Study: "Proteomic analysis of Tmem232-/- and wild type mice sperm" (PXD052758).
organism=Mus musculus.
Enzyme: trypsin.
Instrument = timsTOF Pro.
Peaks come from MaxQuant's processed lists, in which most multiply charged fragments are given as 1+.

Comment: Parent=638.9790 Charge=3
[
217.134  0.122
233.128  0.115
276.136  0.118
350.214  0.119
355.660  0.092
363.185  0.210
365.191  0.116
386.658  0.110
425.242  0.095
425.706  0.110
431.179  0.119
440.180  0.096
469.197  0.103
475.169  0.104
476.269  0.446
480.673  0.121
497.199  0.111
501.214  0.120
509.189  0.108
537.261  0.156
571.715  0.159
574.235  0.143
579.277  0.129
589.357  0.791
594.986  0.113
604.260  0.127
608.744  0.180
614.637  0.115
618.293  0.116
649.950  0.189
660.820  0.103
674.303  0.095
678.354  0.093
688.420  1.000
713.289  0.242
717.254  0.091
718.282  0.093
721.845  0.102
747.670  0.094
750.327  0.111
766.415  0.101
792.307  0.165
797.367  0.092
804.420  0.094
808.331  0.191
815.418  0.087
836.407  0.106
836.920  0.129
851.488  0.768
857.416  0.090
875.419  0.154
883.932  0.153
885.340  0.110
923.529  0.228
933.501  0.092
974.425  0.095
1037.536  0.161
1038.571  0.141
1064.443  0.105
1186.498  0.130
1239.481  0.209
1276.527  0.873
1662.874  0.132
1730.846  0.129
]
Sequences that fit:
#1 GQKC[Carbamidomethyl]EFQDAYVLLSEK, firm
Formula: C84H131N21O28S | Theoretical neutral mass: 1913.9193 Da | Precursor error: -2.2 ppm | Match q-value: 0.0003 | Protein match: 60 kDa heat shock protein, mitochondrial (Hspd1, P63038) | Residues the ladder does not order: G1-F6, S14-K16
Ion assignments: 363.185 is y3, 431.179 is b7-NH3^2+, 476.269 is y4, 497.199 is b8^2+, 589.357 is y5, 688.420 is y6, 750.327 is b6, 851.488 is y7, 1037.536 is y9, 1064.443 is b9